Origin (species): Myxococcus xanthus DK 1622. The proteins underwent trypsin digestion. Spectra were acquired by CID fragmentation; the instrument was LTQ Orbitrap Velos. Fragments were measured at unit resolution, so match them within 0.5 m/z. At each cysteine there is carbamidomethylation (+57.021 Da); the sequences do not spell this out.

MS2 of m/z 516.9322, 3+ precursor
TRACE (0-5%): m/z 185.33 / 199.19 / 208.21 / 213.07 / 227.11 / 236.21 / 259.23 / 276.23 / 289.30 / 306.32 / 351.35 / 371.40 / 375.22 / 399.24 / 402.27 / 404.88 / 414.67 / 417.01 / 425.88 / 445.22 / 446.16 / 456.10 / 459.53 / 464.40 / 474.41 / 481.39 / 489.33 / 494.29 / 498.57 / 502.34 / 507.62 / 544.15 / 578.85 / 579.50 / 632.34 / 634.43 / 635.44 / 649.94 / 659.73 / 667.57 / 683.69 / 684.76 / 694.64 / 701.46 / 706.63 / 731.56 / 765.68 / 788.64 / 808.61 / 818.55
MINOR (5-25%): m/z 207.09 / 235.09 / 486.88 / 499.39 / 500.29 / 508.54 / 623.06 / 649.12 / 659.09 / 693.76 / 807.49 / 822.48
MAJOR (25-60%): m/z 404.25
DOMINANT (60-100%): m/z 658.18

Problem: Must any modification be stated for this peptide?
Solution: No modification to report.

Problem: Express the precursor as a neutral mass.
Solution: From (m/z − 1.00728) × 3 we get 1547.775 Da.

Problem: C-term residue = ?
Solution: Lysine, symbol K.

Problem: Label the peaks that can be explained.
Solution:
207.09 a2
235.09 b2
351.35 y3
404.25 y4-H2O
446.16 b5-H2O
464.40 b5
486.88 y9^2
578.85 y11^2
658.18 y13^2
693.76 y14^2

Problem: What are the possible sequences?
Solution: YAASALGNHELAFGK
How sure: 99%